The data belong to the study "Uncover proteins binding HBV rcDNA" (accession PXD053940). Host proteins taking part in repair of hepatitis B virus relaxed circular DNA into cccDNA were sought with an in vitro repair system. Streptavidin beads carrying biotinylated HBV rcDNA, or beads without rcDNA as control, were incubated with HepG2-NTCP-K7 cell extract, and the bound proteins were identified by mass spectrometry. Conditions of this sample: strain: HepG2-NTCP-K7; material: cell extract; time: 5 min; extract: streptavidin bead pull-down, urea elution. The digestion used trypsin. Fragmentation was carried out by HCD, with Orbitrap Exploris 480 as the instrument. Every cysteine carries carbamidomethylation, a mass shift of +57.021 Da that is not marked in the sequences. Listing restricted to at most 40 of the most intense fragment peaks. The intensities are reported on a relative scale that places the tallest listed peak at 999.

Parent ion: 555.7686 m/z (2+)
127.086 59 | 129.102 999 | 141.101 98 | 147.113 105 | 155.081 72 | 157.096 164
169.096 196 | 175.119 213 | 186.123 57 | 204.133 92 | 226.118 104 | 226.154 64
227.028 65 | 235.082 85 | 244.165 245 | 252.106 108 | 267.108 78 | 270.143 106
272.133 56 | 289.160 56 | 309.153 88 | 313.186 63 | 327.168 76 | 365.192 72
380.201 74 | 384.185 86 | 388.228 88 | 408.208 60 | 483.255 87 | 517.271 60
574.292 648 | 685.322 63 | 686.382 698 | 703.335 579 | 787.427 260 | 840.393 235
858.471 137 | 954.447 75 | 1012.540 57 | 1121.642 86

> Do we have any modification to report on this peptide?
Yes, the following: carbamylation on the N-terminus.

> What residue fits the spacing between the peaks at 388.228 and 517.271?
The interval measures 129.043 and matches glutamate (E), residue mass 129.043.

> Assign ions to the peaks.
175.119 -> y1, 289.160 -> y2, 388.228 -> y3, 517.271 -> y4, 574.292 -> y5, 703.335 -> y6, 840.393 -> y7, 157.096 -> b1, 272.133 -> y2-17, 685.322 -> y6-18, 129.102 -> a1, 380.201 -> a3, 267.108 -> HE internal

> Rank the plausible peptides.
1. [+43.0058]-INHEGEVNR [strong]

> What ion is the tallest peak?
m/z 129.102, ion a1, the first residue (I), charge 1+, minus CO.

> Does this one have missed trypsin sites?
None present.

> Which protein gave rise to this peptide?
Histone-binding protein RBBP4 (RBBP4, Q09028), residues 121 to 129 (other genes whose proteins hold it: 1).

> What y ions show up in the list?
y1, y2, y3, y4, y5, y6 and y7.